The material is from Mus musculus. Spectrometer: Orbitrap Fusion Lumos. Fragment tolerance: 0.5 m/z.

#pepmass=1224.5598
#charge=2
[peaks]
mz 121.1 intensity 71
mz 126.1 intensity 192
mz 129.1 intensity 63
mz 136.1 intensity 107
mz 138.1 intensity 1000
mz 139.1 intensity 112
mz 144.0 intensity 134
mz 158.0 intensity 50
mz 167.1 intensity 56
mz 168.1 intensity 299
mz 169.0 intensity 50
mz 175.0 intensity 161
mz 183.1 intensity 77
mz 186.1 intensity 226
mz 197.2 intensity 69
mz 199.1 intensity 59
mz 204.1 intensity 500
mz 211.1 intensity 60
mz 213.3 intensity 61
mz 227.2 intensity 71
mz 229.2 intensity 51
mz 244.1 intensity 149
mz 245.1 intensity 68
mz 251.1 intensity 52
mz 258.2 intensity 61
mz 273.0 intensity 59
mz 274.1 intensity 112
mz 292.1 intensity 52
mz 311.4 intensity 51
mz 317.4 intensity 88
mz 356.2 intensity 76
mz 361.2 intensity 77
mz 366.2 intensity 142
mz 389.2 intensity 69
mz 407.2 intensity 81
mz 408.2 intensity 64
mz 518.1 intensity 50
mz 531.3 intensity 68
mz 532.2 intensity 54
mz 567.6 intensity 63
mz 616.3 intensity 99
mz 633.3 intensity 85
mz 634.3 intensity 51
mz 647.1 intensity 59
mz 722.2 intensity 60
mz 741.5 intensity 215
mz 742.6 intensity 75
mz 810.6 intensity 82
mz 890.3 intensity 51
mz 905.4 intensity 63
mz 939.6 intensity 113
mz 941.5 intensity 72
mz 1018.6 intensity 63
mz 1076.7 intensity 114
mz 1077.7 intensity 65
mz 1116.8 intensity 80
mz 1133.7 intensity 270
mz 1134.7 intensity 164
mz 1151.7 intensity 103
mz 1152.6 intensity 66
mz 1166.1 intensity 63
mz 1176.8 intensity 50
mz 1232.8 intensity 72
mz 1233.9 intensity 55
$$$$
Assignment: ENYEDQEPLVGHES[Phospho]PITLAAR
Match confidence: high
Mods: phosphorylation on S14
Molecular formula: C102H159N28O40P
Calculated monoisotopic mass: 2447.1006 Da
Mass error: +1.8 ppm
Share of listed intensity explained: 33%
Bonds covered: 7 of 20
Observed mass: 2447.105 Da
What each peak is:
m/z 136.1: immonium Y
m/z 175.0: y_1
m/z 227.2: b_2-17
m/z 229.2: y_2-17
m/z 244.1: b_2
m/z 317.4: y_3
m/z 389.2: b_3-18
m/z 407.2: b_3
m/z 518.1: b_4-18
m/z 531.3: y_5
m/z 616.3: y_11^2+
m/z 633.3: b_5-18
m/z 741.5: y_7
m/z 742.6: y_7 iso1
m/z 810.6: y_8-98
m/z 890.3: b_7-18
m/z 939.6: y_9-98
m/z 1076.7: y_10-98
m/z 1077.7: y_10-98 iso1
m/z 1133.7: y_11-98
m/z 1134.7: y_11-98 iso1
m/z 1232.8: y_12-98
m/z 1233.9: y_12-98 iso1